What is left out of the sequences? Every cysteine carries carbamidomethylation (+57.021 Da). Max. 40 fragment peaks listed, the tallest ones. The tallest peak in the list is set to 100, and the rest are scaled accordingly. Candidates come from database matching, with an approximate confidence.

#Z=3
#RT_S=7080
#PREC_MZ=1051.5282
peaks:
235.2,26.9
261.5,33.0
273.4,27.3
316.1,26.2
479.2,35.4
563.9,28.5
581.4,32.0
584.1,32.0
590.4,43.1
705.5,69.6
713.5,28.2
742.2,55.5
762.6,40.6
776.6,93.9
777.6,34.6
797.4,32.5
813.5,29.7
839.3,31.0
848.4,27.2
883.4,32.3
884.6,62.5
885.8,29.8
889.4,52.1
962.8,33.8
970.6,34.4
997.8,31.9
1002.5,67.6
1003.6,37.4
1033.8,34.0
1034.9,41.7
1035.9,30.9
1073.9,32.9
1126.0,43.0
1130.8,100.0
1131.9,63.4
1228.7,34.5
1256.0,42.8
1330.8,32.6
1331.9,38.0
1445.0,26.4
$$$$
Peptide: VYVPHGMNVQVAEGEVIEAGALLADASEGAR
Reliability: 0.90
Mods: none | Calculated mass: 3151.5608 Da | Mass error: +0.6 ppm | Matched intensity: 42% | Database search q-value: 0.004 | Source protein: DNA-directed RNA polymerase subunit beta' (rpoC, Q9RVW0) | Position in protein: 299-329
Assigned peaks:
590.4  y6+
705.5  y7+
776.6  y8+
889.4  y9+
1002.5  y10+
1073.9  y11+
1130.8  y12+
1330.8  y14+
997.8  b9+
235.2  a2+
777.6  y8+ isotope
1003.6  y10+ isotope
1131.9  y12+ isotope

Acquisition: Proteolytic enzyme: trypsin. The data were collected using HCD fragmentation. The fragment scans are low resolution (about ±0.5 m/z).